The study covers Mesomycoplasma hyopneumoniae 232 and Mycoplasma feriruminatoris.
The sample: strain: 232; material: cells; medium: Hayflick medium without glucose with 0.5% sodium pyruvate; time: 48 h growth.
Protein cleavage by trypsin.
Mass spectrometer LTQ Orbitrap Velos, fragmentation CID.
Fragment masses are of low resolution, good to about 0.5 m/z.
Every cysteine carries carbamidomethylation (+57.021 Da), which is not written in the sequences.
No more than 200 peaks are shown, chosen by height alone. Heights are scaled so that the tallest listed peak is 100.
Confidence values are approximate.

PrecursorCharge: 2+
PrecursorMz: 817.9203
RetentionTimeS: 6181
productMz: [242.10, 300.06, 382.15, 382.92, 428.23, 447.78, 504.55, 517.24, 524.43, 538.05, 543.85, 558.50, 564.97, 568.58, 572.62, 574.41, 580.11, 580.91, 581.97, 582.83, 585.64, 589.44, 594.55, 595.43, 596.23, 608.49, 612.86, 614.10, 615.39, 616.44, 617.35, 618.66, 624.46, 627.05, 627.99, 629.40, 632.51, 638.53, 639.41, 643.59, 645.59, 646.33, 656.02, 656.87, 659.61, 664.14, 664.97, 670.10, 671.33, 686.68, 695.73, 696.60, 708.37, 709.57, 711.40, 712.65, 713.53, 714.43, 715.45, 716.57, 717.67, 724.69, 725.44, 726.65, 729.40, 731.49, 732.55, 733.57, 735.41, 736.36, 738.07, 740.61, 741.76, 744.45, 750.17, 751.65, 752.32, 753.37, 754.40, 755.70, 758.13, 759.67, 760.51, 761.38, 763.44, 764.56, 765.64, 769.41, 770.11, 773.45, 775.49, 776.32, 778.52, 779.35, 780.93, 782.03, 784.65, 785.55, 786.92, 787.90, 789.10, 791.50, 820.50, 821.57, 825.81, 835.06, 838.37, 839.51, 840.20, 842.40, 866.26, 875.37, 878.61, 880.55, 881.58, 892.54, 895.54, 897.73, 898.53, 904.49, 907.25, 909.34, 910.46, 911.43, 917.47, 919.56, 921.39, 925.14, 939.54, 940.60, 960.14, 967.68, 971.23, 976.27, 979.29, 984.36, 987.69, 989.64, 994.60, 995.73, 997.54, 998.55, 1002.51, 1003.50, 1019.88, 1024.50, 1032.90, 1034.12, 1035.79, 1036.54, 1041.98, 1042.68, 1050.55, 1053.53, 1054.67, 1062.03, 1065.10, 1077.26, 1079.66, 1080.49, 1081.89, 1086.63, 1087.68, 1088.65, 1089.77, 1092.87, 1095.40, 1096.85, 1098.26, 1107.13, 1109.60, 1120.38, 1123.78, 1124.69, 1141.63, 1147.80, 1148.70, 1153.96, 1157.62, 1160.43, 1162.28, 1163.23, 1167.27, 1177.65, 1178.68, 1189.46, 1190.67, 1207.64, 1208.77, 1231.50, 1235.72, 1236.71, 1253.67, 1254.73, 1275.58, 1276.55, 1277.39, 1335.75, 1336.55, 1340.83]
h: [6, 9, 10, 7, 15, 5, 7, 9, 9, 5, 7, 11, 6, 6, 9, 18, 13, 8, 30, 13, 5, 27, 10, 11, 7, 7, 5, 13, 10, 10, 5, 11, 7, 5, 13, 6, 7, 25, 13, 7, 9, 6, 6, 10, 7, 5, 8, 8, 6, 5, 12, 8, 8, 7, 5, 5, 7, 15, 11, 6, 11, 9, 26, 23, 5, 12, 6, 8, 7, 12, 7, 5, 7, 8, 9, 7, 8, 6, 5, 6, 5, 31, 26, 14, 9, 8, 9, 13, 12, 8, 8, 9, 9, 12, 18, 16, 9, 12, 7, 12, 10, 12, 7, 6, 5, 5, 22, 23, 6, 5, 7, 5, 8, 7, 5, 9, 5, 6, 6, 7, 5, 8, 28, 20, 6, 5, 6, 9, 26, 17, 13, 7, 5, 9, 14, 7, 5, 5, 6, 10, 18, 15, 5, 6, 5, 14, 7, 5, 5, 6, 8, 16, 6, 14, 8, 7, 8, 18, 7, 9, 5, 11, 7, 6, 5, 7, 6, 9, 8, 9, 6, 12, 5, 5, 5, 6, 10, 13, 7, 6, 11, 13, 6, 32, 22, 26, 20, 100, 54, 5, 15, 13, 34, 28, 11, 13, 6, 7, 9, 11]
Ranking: {"DALQPLSITNTVSEF": 0.99}
Molecular formula: C72H115N17O26
Error: +3.7 ppm
Matched intensity: 22%
Bond coverage: 7 of 14
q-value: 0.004
Observed mass: 1633.826 Da
Cleavage: one end was not made by the enzyme
Order not shown by the fragments: D1-L3, P5-L6, I8-T9, T11-V12, S13-F15
Ions assigned: 300.06 [b3] | 382.15 [y3] | 428.23 [b4] | 708.37 [b7-NH3] | 725.44 [b7] | 779.35 [y7-H2O] | 820.50 [b8-H2O] | 910.46 [y8] | 911.43 [y8 13C] | 939.54 [b9] | 940.60 [b9 13C] | 997.54 [y9] | 1036.54 [b10-NH3] | 1053.53 [b10] | 1054.67 [b10 13C] | 1207.64 [y11] | 1208.77 [y11 13C] | 1235.72 [b12-H2O] | 1253.67 [b12] | 1254.73 [b12 13C] | 1335.75 [y12]